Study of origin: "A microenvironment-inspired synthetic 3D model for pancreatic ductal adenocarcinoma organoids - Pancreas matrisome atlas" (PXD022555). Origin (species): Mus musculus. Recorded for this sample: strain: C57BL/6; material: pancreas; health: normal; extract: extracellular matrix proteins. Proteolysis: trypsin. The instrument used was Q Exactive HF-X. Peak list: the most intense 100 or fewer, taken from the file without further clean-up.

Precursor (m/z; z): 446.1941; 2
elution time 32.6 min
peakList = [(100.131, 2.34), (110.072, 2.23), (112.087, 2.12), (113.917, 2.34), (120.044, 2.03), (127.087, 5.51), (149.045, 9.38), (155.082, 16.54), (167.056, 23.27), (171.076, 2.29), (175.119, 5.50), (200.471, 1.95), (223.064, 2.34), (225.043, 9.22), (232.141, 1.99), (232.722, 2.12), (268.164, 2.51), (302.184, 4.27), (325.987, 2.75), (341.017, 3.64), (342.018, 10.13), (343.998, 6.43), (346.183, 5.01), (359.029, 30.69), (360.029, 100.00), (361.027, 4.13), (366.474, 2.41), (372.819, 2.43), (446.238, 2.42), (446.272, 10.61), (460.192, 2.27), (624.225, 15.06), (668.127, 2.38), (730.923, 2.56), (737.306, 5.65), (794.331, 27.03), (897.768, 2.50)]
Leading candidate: PGIC[Methylthio]ENGR
Chance of being right: 0.99
Molecular formula: C34H58N12O12S2
Calculated mass: 890.3739 Da
Error: -0.2 ppm
Share of listed intensity explained: 26%
Cleavages seen: 6 of 7
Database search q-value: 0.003
Precursor neutral mass: 890.374 Da
Order not fixed by the main ion series: C4-E5
Labelled peaks: 794.331 [y7]; 155.082 [b2]; 624.225 [y5]; 737.306 [y6]; 127.087 [a2]; 175.119 [y1]; 346.183 [y3]; 268.164 [b3]; 112.087 [immonium R-17]; 232.141 [y2]